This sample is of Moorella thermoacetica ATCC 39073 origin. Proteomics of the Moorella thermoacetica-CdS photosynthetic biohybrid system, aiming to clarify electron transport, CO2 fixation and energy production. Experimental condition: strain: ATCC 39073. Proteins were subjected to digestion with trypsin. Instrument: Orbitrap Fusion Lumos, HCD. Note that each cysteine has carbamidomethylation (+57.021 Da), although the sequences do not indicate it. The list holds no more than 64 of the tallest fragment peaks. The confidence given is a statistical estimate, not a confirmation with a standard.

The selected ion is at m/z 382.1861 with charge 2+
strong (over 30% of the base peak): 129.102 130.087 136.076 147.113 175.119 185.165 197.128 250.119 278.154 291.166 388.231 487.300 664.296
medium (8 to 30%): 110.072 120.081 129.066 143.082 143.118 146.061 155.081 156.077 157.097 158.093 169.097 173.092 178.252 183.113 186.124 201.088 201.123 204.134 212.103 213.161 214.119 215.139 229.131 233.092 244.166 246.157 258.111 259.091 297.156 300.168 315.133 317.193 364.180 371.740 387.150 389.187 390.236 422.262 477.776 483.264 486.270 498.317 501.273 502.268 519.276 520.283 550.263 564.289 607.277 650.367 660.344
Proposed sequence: VGAEEMK (very strong, 98%)
Mods: none
Calculated monoisotopic mass: 762.3582 Da
Explained intensity: 19%
Bonds covered: 4 of 6
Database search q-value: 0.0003
Residues whose order the peaks leave open: A3-E5
Marked peaks:
a2 129.10
y1-NH3 130.09
y1 147.11
b2 157.10
y2 278.15
y3-H2O 389.19
y5 607.28
y6 664.30
Likely also present: NYVAAAR [z=2] - y1 175.12, y2 246.16, y3 317.19, y4 388.23, y5 487.30, y6 650.37